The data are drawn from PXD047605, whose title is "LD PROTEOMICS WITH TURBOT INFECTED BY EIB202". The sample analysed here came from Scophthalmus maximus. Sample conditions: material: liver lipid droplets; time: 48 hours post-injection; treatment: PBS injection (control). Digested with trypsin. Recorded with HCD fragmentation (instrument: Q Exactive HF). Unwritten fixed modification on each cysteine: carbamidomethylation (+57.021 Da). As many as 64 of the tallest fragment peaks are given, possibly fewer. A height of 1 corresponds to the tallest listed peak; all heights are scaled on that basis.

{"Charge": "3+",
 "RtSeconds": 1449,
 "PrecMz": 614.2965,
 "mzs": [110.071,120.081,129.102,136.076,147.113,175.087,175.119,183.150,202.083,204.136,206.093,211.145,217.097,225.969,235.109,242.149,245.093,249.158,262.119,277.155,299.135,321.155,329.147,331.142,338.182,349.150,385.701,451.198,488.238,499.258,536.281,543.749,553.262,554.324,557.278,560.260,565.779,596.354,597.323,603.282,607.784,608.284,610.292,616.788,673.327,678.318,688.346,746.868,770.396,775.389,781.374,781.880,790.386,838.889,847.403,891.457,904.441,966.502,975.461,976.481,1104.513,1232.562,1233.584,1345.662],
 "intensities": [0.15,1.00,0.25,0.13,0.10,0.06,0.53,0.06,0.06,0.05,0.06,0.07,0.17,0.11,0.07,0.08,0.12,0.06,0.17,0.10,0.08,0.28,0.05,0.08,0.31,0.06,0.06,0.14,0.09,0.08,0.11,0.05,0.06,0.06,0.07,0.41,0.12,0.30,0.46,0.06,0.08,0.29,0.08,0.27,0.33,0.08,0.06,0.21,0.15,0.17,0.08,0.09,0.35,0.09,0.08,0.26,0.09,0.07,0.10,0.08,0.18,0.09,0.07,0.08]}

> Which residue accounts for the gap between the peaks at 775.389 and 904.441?
Observed 129.052, residue mass 129.043, matched to glutamate (E).

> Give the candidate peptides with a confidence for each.
FNSFIQEAESKPQCR 0.99

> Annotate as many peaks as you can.
* 120.081 = F immonium
* 175.119 = y1
* 202.083 = int NS
* 217.097 = int SF-H2O
* 235.109 = int SF
* 242.149 = int IQ
* 245.093 = b2-NH3
* 262.119 = b2
* 321.155 = a3
* 329.147 = int QEA
* 331.142 = b3-H2O
* 349.150 = b3
* 488.238 = y8(2+)
* 543.749 = y9-H2O(2+)
* 560.260 = y4
* 607.784 = y10-H2O(2+)
* 608.284 = parent-H2O(3+)
* 616.788 = y10(2+)
* 673.327 = y11(2+)
* 688.346 = y5
* 746.868 = y12(2+)
* 775.389 = y6
* 781.374 = y13-H2O(2+)
* 781.880 = y13-NH3(2+)
* 790.386 = y13(2+)
* 838.889 = y14-NH3(2+)
* 847.403 = y14(2+)
* 904.441 = y7
* 975.461 = y8
* 1104.513 = y9
* 1232.562 = y10
* 1345.662 = y11

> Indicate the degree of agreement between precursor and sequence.
+5.6 ppm, based on a calculated m/z of 614.2931.

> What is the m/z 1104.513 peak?
The ion at m/z 1104.513 is y9, corresponding to the last 9 residues (EAESKPQCR), charge 1+.